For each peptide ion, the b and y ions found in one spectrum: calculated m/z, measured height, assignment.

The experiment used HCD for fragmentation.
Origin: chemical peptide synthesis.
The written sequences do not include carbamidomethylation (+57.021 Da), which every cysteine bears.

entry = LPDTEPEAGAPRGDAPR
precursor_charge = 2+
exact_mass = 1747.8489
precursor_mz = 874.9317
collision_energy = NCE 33
#peak_mz	INTENSITY %	ion
175.119	13.0	y1+
211.144	1.0	b2+
272.172	8.0	y2+
326.171	4.0	b3+
343.209	89.0	y3+
427.219	3.0	b4+
448.738	1.0	y9++
484.257	14.0	y10++
515.257	5.0	y5+
556.261	11.0	b5+
597.305	58.0	y12++
661.826	5.0	y13++
712.350	100.0	y14++
768.411	4.0	y7+
769.863	37.0	y15++
782.357	4.0	b7+
818.390	15.0	y16++
896.470	2.0	y9+
967.507	5.0	y10+
1193.602	10.0	y12+
1234.606	2.0	b12+
1406.655	42.0	b14+
1477.692	2.0	b15+
1574.745	1.0	b16+
$$$$

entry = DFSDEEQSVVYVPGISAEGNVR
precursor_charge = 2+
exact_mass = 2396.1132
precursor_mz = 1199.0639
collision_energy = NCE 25
#peak_mz	INTENSITY %	ion
175.119	2.1	y1+
574.294	2.1	y5+
594.204	1.1	b5+
645.331	2.1	y6+
723.247	3.2	b6+
732.363	6.5	y7+
851.305	5.4	b7+
902.469	2.1	y9+
938.337	4.3	b8+
999.522	100.0	y10+
1037.406	7.5	b9+
1098.590	21.5	y11+
1136.474	10.8	b10+
1261.654	22.6	y12+
1299.538	8.6	b11+
1360.722	24.7	y13+
1398.606	8.6	b12+
1459.790	4.3	y14+
1546.822	5.4	y15+
1674.881	2.1	y16+
$$$$

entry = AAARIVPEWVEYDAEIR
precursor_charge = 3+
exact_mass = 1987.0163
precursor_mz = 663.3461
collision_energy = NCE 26
#peak_mz	INTENSITY %	ion
175.119	5.0	y1+
288.203	10.0	y2+
291.690	2.0	b6++
340.216	4.0	b7++
383.690	5.0	y6++
404.737	3.0	b8++
417.246	8.0	y3+
483.304	2.0	b5+
488.283	22.0	y4+
497.777	43.0	b9++
547.311	21.0	b10++
582.372	49.0	b6+
590.785	4.0	y9++
603.310	37.0	y5+
611.833	7.0	b11++
703.833	9.0	y11++
766.373	72.0	y6+
808.468	65.0	b8+
895.416	100.0	y7+
923.478	2.0	y15++
994.547	72.0	b9+
1093.615	13.0	b10+
1180.563	5.0	y9+
1222.658	8.0	b11+
$$$$

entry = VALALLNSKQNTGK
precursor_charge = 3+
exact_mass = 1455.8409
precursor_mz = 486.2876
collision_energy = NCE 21
#peak_mz	INTENSITY %	ion
171.113	18.0	b2+
284.197	4.0	b3+
355.234	1.0	b4+
438.730	2.0	y8++
495.272	5.0	y9++
551.814	16.0	y10++
587.333	36.0	y11++
643.875	100.0	y12++
679.394	41.0	y13++
876.453	2.0	y8+
$$$$

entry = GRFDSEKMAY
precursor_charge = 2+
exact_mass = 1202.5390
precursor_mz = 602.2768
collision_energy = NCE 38
#peak_mz	INTENSITY %	ion
182.081	48.0	y1+
214.130	10.0	b2+
253.118	27.0	y2+
361.198	3.0	b3+
410.701	5.0	b7++
476.225	97.0	b4+
511.740	14.0	b9++
563.257	26.0	b5+
692.300	100.0	b6+
820.395	75.0	b7+
951.435	5.0	b8+
$$$$